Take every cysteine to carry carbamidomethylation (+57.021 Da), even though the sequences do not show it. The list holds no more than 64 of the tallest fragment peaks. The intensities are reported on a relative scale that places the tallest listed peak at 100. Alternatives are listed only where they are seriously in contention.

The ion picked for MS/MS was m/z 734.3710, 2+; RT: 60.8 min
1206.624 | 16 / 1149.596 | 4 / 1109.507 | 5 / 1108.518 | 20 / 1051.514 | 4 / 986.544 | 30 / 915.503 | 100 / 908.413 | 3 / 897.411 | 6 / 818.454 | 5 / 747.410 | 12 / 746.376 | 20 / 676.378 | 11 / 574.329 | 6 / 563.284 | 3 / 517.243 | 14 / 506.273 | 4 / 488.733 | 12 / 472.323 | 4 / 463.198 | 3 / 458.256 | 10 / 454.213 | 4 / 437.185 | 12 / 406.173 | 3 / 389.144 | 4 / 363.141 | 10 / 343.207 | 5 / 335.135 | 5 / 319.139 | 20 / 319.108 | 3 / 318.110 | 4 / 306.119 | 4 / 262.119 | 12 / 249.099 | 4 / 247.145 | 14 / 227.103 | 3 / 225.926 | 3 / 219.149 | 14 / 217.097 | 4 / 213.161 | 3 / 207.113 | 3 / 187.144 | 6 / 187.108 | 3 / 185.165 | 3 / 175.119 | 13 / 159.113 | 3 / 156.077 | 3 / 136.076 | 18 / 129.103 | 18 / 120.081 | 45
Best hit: FNGYAPAAGIYPAR
Estimated confidence: 99%
PTMs: none | Calculated mass: 1466.7306 Da | Precursor mass error: -2.2 ppm | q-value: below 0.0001 | Protein match: Aminotransferase class I/classII large domain-containing protein (A0A3Q7ICE0) | Position in protein: 87-100 | Organism: Solanum lycopersicum
Annotated peaks: y1 at 175.119, y3 at 343.207, y4 at 506.273, y6 at 676.378, y7 at 747.410, y8 at 818.454, y9 at 915.503, y9++ at 458.256, y10 at 986.544, y11 at 1149.596, y12 at 1206.624, b2 at 262.119, b3 at 319.139, b11-NH3 at 1108.518, int NGY at 335.135, int NGYA at 406.173, imm(F) at 120.081, imm(Y) at 136.076

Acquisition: Sample from Solanum lycopersicum. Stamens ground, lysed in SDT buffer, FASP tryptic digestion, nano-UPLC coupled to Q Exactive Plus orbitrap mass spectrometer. Enzyme: trypsin.